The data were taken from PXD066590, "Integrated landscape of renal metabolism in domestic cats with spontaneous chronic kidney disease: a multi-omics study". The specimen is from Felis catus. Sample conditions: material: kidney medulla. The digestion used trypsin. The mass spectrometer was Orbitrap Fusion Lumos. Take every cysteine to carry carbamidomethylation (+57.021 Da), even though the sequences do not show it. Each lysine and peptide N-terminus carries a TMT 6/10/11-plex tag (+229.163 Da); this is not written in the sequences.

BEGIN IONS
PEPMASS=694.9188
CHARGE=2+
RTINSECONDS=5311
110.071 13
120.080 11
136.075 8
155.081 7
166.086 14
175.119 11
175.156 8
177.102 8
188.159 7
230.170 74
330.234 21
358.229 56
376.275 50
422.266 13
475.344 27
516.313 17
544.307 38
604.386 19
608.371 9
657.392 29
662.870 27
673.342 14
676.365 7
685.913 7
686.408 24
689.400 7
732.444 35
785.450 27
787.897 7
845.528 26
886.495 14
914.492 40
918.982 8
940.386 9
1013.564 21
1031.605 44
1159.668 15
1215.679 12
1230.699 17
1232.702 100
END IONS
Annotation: intact tag (230.170), b1 (358.229), y1 (376.275), y6 (1031.605), b5 (914.492), b2 (544.307), y4 (732.444), b3 (657.392), y2 (475.344), b4 (785.450), y5 (845.528), precursor-17^2 (686.408), b6 (1013.564), a1 (330.234), y3 (604.386), a5 (886.495), precursor-18^2 (685.913)
What it could be:
#1 QWLQEVK	confident
Calculated mass: 1387.8229 Da
Explained intensity: 61%
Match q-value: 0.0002
Taxon: Felis catus
Stretches of unproven order: none